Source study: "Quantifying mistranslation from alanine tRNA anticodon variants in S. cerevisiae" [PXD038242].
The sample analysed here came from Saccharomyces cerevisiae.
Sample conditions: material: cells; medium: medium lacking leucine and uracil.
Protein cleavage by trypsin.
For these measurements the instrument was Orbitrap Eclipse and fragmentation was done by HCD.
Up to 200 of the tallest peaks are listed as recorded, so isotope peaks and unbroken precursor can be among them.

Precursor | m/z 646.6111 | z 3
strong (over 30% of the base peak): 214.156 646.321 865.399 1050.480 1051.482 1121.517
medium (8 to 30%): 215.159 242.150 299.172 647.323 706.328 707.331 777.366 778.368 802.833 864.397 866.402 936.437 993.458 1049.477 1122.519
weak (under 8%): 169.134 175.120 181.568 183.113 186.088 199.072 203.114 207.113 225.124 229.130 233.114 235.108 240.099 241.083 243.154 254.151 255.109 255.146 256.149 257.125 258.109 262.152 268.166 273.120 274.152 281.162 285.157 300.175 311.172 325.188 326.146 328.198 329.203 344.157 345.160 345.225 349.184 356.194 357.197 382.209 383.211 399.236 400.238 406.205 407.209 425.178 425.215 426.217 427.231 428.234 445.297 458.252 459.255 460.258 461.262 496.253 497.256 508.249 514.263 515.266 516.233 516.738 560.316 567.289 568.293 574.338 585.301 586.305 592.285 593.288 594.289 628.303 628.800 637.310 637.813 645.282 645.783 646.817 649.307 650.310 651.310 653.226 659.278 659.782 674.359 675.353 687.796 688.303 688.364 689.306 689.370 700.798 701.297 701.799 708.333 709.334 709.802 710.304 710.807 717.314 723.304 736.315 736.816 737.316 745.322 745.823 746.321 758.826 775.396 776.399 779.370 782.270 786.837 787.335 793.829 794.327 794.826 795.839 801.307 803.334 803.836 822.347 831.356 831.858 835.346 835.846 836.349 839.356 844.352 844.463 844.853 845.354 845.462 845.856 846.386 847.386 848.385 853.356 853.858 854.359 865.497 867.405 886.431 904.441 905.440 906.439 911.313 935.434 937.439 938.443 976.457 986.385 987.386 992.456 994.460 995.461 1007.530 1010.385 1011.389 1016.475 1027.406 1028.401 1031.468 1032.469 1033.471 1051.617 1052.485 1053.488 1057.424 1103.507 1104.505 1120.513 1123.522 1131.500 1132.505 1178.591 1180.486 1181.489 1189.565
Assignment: DGGGDNHEEVK[Acetyl]HTADTVD [0.90]
Formula: C77H116N24O35
Monoisotopic mass: 1936.8035 Da
Error: +4.1 ppm
Intensity explained: 9%
Protein match: Hsp90 co-chaperone Cdc37 (CDC37, P06101)
Assigned peaks: [(233.114, "y2"), (514.263, "y9²⁺"), (653.226, "b7"), (659.278, "b12²⁺"), (659.782, "b12²⁺+i"), (700.798, "b13-H2O²⁺"), (701.297, "b13-H2O²⁺+i"), (701.799, "b13-H2O²⁺+2i"), (709.802, "b13²⁺"), (710.304, "b13²⁺+i"), (710.807, "b13²⁺+2i"), (736.315, "b14-H2O²⁺"), (736.816, "b14-H2O²⁺+i"), (737.316, "b14-H2O²⁺+2i"), (745.322, "b14²⁺"), (745.823, "b14²⁺+i"), (746.321, "b14²⁺+2i"), (782.270, "b8"), (793.829, "b15-H2O²⁺"), (794.327, "b15-NH3²⁺"), (794.826, "b15-NH3²⁺+i"), (802.833, "b15²⁺"), (803.334, "b15²⁺+i"), (803.836, "b15²⁺+2i"), (844.352, "b16-H2O²⁺"), (844.853, "b16-H2O²⁺+i"), (845.354, "b16-H2O²⁺+2i"), (845.856, "b16-H2O²⁺+3i"), (853.356, "b16²⁺"), (853.858, "b16²⁺+i"), (854.359, "b16²⁺+2i"), (911.313, "b9"), (1010.385, "b10"), (1011.389, "b10+i"), (1180.486, "b11"), (1181.489, "b11+i")]